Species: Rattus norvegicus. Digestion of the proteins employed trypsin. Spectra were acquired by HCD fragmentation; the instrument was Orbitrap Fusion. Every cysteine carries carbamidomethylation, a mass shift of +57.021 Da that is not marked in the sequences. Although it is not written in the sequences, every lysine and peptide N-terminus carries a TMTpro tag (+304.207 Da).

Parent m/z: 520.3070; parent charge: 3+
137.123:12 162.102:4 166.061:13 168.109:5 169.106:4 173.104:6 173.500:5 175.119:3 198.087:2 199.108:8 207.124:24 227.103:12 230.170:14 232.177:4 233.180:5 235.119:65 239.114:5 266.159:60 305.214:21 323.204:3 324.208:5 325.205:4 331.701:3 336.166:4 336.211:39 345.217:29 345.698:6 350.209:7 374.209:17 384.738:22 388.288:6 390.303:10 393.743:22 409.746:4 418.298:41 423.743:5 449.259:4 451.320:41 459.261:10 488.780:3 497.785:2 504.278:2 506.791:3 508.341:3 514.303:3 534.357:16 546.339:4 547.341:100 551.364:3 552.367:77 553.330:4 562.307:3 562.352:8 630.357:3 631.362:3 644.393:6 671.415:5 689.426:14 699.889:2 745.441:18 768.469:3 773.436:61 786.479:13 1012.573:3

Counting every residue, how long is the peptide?
Residue count: 8.

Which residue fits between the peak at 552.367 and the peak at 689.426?
The gap is 137.059, which matches histidine (H), residue mass 137.059.

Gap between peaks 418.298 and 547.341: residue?
With a residue mass of 129.043, glutamate (E) matches the gap of 129.043.

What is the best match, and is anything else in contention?
1) LEPEPHTK (99%)

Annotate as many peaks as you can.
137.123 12 unknown
162.102 4 unknown
166.061 13 unknown
168.109 5 unknown
169.106 4 unknown
173.104 6 unknown
173.500 5 unknown
175.119 3 unknown
198.087 2 unknown
199.108 8 int(EP-CO)
207.124 24 int(PH-CO)
227.103 12 int(EP)
230.170 14 unknown
232.177 4 unknown
233.180 5 unknown
235.119 65 int(PH)
239.114 5 int(HT)
266.159 60 unknown
305.214 21 whole tag
323.204 3 unknown
324.208 5 unknown
325.205 4 unknown
331.701 3 unknown
336.166 4 int(PHT)
336.211 39 y3-H2O²⁺
345.217 29 y3²⁺
345.698 6 unknown
350.209 7 unknown
374.209 17 unknown
384.738 22 y4-H2O²⁺
388.288 6 unknown
390.303 10 a1
393.743 22 y4²⁺
409.746 4 unknown
418.298 41 b1
423.743 5 unknown
449.259 4 y5-H2O²⁺
451.320 41 y1
459.261 10 unknown
488.780 3 unknown
497.785 2 y6-H2O²⁺
504.278 2 b6²⁺
506.791 3 y6²⁺
508.341 3 unknown
514.303 3 p-H2O³⁺
534.357 16 y2-H2O
546.339 4 unknown
547.341 100 b2
551.364 3 unknown
552.367 77 y2
553.330 4 unknown
562.307 3 y7-H2O²⁺
562.352 8 unknown
630.357 3 unknown
631.362 3 unknown
644.393 6 b3
671.415 5 y3-H2O
689.426 14 y3
699.889 2 unknown
745.441 18 a4
768.469 3 y4-H2O
773.436 61 b4
786.479 13 y4
1012.573 3 y6

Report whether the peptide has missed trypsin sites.
Count: 0.